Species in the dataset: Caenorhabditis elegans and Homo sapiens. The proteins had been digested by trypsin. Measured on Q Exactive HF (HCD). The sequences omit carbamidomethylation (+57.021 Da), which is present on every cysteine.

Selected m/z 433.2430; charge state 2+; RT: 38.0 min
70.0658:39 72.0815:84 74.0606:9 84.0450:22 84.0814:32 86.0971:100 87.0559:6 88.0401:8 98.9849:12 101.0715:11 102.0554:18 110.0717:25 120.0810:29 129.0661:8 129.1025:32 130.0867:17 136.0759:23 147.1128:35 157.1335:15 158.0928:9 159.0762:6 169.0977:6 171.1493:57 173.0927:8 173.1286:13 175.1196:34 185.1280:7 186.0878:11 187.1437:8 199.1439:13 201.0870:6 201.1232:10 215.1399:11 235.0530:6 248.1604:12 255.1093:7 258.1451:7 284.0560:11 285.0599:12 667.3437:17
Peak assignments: y1 +K (147.1128); y2 +T (248.1604); y6 (667.3437); b2 +VV (199.1439); y1-H2O (129.1025); y1-NH3 (130.0867); a2 (171.1493); imm(V) (72.0815); imm(T) (74.0606); imm(K-NH3) (84.0814); imm(N) (87.0559); imm(F) (120.0810)
Suggested sequence: VVNASFTK, probability 90%
Formula: C39H64N10O12
Monoisotopic mass: 864.4705 Da
Mass error: +1.1 ppm
Protein: E3 ubiquitin-protein ligase wwp-1 (wwp-1, Q9N2Z7)
Protein positions: 36-43
Taxon: Caenorhabditis elegans
Precursor neutral mass: 864.471 Da